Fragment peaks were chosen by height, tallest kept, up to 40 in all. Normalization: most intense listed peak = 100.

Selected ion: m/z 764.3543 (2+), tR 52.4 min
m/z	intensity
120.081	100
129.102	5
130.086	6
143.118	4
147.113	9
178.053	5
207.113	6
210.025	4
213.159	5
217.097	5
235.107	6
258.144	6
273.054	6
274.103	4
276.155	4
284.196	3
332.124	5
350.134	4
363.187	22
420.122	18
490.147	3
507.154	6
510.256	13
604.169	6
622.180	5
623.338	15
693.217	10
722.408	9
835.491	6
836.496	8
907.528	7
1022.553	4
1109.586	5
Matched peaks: 147.11 y1; 276.16 y2; 363.19 y3; 510.26 y4; 623.34 y5; 722.41 y6; 835.49 y7; 273.05 b2; 420.12 b3; 507.15 b4; 622.18 b5; 693.22 b6; 129.10 y1-H2O; 130.09 y1-NH3; 258.14 y2-H2O; 604.17 b5-H2O; 207.11 int(FS-CO); 213.16 int(LV); 217.10 int(FS-H2O); 235.11 int(FS); 274.10 int(SDA); 284.20 int(ALV); 332.12 int(FSD-H2O); 350.13 int(FSD); 120.08 imm. F
Proposed sequence: C(pyrocam)EFSDALVLFSEK - medium
Precursor neutral mass: 1526.694 Da

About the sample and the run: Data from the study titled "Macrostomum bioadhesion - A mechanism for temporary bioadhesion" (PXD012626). The origin of the sample is Macrostomum lignano. Footprint, tail tissue or PNA pull-down proteins reduced (DTT), alkylated (iodoacetamide), digested with trypsin, chymotrypsin, V8, LysC or LysN, ZipTip C18 cleanup; nano-HPLC C18 column coupled to Q Exactive. Protease for the digest: trypsin. For these measurements the instrument was Q Exactive and fragmentation was done by HCD.